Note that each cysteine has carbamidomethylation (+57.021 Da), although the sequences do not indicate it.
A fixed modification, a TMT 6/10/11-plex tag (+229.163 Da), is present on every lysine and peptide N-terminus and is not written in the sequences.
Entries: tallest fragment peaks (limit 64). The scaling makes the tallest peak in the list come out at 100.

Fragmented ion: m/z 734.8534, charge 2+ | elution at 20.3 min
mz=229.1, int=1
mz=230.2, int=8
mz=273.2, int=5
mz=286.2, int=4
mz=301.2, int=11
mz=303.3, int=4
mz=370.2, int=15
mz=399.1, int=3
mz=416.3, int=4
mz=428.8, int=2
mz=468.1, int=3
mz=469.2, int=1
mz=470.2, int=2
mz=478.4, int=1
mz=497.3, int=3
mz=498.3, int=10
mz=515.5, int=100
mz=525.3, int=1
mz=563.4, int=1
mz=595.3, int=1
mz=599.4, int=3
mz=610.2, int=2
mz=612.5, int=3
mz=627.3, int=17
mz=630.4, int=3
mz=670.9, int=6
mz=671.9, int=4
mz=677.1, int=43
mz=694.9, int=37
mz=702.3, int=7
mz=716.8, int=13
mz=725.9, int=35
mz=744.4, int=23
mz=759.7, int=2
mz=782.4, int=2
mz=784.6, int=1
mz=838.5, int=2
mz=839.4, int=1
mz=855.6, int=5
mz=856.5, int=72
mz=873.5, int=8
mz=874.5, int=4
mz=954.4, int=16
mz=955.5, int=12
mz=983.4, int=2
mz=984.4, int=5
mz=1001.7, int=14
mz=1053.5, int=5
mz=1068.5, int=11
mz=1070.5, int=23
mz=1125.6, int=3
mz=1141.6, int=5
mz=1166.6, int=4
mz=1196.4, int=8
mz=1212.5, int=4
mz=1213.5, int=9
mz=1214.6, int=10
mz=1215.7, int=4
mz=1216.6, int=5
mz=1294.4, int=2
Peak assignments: 273.2 -> a1, 286.2 -> y3-17, 301.2 -> b1, 303.3 -> y3, 370.2 -> b2-98, 416.3 -> y4, 468.1 -> b2, 469.2 -> b2 iso1, 497.3 -> y5-18, 498.3 -> b3-98 or y5-17, 515.5 -> y5, 627.3 -> b4-98, 630.4 -> y6, 725.9 -> precursor-18^2, 744.4 -> y8, 782.4 -> b5, 855.6 -> y9-18, 856.5 -> b7-98 or y9-17, 873.5 -> y9, 874.5 -> y9 iso1, 954.4 -> b7, 984.4 -> y10-17, 1001.7 -> y10, 1053.5 -> b8, 1068.5 -> b9-98, 1070.5 -> y11-98, 1125.6 -> b10-98, 1166.6 -> b9
Proposed peptide: AS[+79.9663]QEGGDVLGAR, 99%
PTMs: phosphorylation on S2 | Chemical formula: C54[13C]4H99N17[15N]O24P | Theoretical neutral mass: 1467.6922 Da | Precursor error: +0.0 ppm | Matched intensity: 66% | Bonds covered: 9 of 11 | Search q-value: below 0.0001 | Source protein: Low density lipoprotein receptor adapter protein 1 (LDLRAP1, Q5SW96) | Position in protein: 185-196 | Stretches of unproven order: G10-R12

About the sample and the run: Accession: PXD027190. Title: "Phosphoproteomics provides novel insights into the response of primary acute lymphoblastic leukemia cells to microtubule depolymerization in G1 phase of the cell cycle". Material from Homo sapiens was analysed. Recorded for this sample: strain: ALL-5 primary acute lymphoblastic leukemia cells; material: cells (G1 phase, elutriated); health: acute lymphoblastic leukemia; medium: Iscove's Modified Dulbecco's Medium with supplements; extract: phosphopeptide enriched (TiO2 and Fe-NTA). Enzyme used for proteolysis: trypsin. What were the spectra measured on? Orbitrap Fusion Lumos. Low-resolution MS/MS; allow 0.5 m/z on fragment masses.